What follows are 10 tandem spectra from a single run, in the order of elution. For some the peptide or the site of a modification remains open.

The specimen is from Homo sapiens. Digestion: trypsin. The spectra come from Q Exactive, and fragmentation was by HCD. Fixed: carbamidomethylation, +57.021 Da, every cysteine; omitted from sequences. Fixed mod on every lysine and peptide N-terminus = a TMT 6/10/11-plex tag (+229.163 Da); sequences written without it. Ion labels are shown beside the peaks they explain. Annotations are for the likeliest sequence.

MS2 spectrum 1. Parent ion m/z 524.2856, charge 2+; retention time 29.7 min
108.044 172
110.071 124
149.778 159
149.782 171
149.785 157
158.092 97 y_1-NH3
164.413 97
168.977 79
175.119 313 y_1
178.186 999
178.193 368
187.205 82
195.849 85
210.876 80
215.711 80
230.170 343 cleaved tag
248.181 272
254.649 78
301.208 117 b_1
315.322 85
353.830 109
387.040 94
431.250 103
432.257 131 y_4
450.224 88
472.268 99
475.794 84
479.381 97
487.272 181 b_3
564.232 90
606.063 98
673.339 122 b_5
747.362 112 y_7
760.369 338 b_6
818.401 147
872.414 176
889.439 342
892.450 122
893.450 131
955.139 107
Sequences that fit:
  AGEEGSIR: 80%
Measured neutral mass: 1046.557 Da

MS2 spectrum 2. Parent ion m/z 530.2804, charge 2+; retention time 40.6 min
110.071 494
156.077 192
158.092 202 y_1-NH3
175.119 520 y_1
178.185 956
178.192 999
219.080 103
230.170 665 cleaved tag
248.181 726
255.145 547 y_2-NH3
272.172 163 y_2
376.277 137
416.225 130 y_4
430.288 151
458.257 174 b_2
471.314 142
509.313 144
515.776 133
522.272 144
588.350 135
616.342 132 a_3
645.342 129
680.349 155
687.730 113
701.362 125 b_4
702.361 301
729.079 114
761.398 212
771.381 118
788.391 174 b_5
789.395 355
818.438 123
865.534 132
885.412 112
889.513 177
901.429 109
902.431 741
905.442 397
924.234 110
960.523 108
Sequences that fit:
  NNWGSPR: 80%
Measured neutral mass: 1058.546 Da

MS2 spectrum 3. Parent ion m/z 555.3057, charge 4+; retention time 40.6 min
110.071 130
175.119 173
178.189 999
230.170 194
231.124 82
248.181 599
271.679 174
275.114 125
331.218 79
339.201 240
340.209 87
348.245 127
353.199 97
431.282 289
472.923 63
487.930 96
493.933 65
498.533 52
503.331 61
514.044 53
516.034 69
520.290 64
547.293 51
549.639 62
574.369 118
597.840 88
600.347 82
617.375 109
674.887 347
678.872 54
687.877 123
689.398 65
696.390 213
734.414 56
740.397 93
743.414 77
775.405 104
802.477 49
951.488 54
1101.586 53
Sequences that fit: unidentified
Measured neutral mass: 2217.194 Da

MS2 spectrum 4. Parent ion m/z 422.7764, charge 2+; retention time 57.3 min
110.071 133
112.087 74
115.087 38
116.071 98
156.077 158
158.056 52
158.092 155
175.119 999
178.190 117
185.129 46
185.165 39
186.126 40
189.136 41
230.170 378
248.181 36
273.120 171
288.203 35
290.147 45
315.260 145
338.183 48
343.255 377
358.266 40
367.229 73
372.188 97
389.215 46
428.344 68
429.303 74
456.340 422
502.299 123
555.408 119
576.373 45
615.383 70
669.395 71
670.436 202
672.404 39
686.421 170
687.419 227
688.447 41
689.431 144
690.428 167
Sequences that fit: not identified
Measured neutral mass: 843.538 Da

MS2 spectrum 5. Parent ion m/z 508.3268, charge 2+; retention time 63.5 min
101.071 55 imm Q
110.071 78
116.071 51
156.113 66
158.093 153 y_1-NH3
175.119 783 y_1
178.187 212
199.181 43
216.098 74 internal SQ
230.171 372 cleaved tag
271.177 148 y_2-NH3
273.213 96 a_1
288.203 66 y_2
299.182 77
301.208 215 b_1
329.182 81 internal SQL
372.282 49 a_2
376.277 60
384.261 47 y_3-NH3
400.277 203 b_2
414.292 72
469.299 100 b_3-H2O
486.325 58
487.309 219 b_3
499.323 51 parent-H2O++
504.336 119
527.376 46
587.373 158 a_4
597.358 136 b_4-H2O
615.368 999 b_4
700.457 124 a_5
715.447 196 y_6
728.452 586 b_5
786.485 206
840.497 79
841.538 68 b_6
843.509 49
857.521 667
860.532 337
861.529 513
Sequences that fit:
  AVSQLIR: 90%
Precursor mass error: +0.2 ppm | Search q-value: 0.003 | From protein: Exocyst complex component 8 (EXOC8, Q8IYI6) | Taxon: Homo sapiens | Measured neutral mass: 1014.639 Da | Order taken from the database: none

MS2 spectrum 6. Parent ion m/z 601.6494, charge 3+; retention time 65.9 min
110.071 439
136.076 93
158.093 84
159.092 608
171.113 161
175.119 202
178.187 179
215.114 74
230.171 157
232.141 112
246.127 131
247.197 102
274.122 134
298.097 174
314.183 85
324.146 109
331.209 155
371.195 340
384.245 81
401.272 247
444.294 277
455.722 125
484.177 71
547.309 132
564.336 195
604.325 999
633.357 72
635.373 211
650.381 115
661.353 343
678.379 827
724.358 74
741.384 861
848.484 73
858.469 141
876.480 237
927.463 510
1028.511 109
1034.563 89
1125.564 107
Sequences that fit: not identified
Measured neutral mass: 1801.926 Da

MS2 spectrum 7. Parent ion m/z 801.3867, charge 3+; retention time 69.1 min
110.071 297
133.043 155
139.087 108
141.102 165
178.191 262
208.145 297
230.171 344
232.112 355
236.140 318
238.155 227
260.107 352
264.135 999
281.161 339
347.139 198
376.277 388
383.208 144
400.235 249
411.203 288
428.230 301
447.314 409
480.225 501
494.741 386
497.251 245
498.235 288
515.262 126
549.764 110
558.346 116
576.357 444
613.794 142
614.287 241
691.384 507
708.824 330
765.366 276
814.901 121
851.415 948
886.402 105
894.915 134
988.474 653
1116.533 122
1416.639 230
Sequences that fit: not identified
Measured neutral mass: 2401.138 Da

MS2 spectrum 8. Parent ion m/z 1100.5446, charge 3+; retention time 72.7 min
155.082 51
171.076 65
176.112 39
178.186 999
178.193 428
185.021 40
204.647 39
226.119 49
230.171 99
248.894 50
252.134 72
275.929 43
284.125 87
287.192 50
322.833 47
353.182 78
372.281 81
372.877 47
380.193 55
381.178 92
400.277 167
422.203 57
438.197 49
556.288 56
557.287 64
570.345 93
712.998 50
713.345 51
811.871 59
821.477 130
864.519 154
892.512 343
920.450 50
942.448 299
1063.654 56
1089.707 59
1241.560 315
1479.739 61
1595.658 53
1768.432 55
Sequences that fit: unknown
Measured neutral mass: 3298.612 Da

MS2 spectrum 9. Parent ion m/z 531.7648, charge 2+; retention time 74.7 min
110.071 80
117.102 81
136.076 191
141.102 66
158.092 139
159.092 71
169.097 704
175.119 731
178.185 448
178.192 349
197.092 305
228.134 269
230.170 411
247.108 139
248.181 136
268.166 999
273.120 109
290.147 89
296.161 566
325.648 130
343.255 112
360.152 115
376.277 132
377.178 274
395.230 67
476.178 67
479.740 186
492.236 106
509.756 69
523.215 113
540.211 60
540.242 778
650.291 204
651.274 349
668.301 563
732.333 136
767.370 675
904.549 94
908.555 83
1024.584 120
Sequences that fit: no reliable match
Measured neutral mass: 1061.515 Da

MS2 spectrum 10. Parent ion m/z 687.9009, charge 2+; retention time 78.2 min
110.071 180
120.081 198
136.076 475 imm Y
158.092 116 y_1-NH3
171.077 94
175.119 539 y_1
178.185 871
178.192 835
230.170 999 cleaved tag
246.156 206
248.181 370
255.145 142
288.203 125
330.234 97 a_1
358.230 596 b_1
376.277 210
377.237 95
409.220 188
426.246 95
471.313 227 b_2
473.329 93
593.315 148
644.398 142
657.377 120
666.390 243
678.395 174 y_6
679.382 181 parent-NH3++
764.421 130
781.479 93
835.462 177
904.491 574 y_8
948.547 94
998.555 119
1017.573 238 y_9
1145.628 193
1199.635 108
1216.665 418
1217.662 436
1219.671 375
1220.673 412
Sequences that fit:
  QIPEALGYVR: 70%
Measured neutral mass: 1373.787 Da